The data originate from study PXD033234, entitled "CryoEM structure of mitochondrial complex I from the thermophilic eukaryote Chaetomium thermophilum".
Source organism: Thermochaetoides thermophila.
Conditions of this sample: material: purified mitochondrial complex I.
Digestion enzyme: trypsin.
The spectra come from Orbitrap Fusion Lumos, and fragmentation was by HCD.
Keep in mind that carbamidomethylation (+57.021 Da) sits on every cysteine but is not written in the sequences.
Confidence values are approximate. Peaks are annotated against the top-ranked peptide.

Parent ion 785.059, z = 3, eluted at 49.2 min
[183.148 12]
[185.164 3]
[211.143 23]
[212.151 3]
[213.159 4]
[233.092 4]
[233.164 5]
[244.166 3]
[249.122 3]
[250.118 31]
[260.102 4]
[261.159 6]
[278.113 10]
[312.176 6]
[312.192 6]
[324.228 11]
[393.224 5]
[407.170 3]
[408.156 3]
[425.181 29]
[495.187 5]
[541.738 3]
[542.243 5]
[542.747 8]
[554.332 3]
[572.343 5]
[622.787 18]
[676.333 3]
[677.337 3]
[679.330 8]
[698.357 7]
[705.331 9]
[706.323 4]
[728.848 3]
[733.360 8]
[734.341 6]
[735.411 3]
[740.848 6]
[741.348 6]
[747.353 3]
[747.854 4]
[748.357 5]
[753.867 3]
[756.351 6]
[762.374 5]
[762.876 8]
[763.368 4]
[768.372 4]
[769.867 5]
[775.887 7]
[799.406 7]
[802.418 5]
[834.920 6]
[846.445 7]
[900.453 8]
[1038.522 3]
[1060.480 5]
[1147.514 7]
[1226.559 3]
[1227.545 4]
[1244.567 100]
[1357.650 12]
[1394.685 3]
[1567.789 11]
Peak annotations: 183.148 (internal PL-CO) | 211.143 (internal PL) | 233.164 (internal FL-CO) | 249.122 (internal FT) | 250.118 (a(2)) | 260.102 (b(2)-H2O) | 261.159 (internal FL) | 278.113 (b(2)) | 312.176 (y(2)) | 312.192 (internal TPL) | 324.228 (internal PLL) | 407.170 (b(3)-H2O) | 408.156 (b(3)-NH3) | 425.181 (b(3)) | 622.787 (y(11) 2+) | 679.330 (y(12) 2+) | 698.357 (y(6)) | 768.372 (b(6)-H2O) | 775.887 (y(14)-NH3 2+) | 799.406 (y(7)) | 834.920 (y(15) 2+) | 900.453 (y(8)) | 1038.522 (y(18) 2+) | 1060.480 (y(9)) | 1147.514 (y(10)) | 1226.559 (y(11)-H2O) | 1227.545 (y(11)-NH3) | 1244.567 (y(11)) | 1357.650 (y(12)) | 1567.789 (y(14))
Proposed peptide: NYFLFTPLLPSCTTGTVEHR
ID confidence: 99%
Competing matches: none close
Modifications: only the fixed ones
Molecular formula: C107H161N27O31S
Calculated monoisotopic mass: 2352.1573 Da
Explained intensity: 69%
Protein's organism: Chaetomium thermophilum
Precursor neutral mass: 2352.155 Da
Stretches of unproven order: N1-Y2, L4-F5, P7-L8, G15-E18, H19-R20